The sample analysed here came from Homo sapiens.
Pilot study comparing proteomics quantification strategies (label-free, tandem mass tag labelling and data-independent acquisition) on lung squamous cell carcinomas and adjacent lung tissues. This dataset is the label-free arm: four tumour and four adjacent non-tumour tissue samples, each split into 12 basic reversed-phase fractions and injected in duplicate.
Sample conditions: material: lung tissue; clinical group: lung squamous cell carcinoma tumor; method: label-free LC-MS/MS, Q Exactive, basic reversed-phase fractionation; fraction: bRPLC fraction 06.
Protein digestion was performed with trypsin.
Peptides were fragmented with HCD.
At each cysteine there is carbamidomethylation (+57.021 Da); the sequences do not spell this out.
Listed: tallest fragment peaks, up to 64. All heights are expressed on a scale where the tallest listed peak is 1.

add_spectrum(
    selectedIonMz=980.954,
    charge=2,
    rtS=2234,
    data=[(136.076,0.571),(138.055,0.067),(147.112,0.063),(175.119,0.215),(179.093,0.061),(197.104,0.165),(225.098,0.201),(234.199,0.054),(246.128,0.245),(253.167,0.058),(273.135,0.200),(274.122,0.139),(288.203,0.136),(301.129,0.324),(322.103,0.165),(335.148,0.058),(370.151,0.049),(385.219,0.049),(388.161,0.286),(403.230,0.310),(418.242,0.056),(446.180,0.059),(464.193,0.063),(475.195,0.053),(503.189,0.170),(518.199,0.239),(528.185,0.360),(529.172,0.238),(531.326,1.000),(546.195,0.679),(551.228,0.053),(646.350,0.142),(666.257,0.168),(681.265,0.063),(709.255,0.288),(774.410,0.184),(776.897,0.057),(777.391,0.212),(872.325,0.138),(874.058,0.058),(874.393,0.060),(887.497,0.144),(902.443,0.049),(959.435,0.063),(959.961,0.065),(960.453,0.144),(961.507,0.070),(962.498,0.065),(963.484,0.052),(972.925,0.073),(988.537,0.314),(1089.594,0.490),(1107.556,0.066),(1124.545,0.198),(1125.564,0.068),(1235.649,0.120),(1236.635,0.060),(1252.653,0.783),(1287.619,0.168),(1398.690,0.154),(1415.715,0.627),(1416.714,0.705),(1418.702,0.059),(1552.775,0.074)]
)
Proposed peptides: {"(+43.01)-DYSHYYTTIQDLRDK": "99%"}
Modifications: carbamylation on the N-terminus | Formula: C86H125N23O30 | Intensity explained: 70% | Precursor neutral mass: 1959.893 Da | Stretches of unproven order: D1-Y2, R13-D14
Annotated peaks: {"136.076": "imm(Y)", "147.112": "y1", "197.104": "int SH-CO", "225.098": "int SH", "273.135": "int HY-CO", "301.129": "int HY", "322.103": "b2", "370.151": "int YSH-H2O", "385.219": "int DLR", "388.161": "int YSH", "418.242": "y3", "464.193": "int HYY", "518.199": "a4", "528.185": "b4-H2O", "531.326": "y4", "546.195": "b4", "551.228": "int YSHY", "646.350": "y5", "681.265": "a5", "709.255": "b5", "774.410": "y6", "776.897": "y12^2", "872.325": "b6", "887.497": "y7", "988.537": "y8", "1089.594": "y9", "1252.653": "y10", "1398.690": "y11-NH3", "1415.715": "y11", "1416.714": "y11 iso1", "1552.775": "y12"}